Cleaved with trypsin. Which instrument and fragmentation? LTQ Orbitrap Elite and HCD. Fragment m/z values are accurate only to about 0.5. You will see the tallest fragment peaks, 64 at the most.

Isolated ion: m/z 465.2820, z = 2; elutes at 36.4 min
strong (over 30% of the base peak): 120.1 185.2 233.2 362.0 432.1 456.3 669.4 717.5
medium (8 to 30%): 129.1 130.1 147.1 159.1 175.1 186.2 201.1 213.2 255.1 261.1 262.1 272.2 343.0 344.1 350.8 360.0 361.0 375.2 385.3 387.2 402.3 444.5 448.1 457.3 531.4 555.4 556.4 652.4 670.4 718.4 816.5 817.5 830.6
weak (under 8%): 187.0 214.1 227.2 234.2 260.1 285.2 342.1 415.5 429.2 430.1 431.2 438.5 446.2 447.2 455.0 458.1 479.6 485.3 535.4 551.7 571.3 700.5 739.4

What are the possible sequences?
LFNVAIPR
Confidence in the match: very high, 99%

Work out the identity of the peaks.
y(1) 175.1 | y(2) 272.2 | y(3) 385.3 | y(5) 555.4 | y(6) 669.4 | y(7) 816.5 | b(2) 261.1 | b(3) 375.2 | y(6)-NH3 652.4 | a(2) 233.2 | immonium F 120.1 | y(5) iso1 556.4 | y(6) iso1 670.4 | y(7) iso1 817.5

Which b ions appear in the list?
b2 and b3.

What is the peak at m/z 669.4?
The ion y(6) accounts for m/z 669.4: the last 6 residues (NVAIPR), charge 1+.